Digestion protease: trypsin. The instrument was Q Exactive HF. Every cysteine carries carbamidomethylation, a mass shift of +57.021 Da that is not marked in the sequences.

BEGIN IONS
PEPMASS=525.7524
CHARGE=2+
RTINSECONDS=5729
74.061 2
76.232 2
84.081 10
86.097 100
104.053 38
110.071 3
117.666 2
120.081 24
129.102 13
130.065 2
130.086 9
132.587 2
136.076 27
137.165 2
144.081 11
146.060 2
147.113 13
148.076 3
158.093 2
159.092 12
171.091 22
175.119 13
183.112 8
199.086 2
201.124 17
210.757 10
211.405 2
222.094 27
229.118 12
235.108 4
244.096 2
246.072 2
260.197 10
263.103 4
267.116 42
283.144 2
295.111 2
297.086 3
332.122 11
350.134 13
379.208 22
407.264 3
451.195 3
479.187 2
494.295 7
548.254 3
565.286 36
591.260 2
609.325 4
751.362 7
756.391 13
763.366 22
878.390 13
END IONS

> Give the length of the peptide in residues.
Its length is 8 residues.

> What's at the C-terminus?
Residue: lysine (K).

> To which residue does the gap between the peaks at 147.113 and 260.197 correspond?
Peak-to-peak difference 113.084; matches leucine or isoleucine (L/I), residue mass 113.084.

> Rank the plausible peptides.
MYFDSFLK (99%)

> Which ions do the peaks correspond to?
84.081 -> imm K-NH3, 86.097 -> imm L/I, 104.053 -> imm M, 120.081 -> imm F, 129.102 -> y1-H2O, 130.086 -> y1-NH3, 136.076 -> imm Y, 147.113 -> y1, 235.108 -> int SF, 260.197 -> y2, 263.103 -> int FD, 267.116 -> a2, 295.111 -> b2, 332.122 -> int FDS-H2O, 350.134 -> int FDS, 407.264 -> y3, 494.295 -> y4, 609.325 -> y5, 756.391 -> y6

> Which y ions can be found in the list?
y1, y2, y3, y4, y5 and y6.

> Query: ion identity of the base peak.
The peak at m/z 86.097 is assigned to imm L/I, which represents the immonium ion of leucine or isoleucine.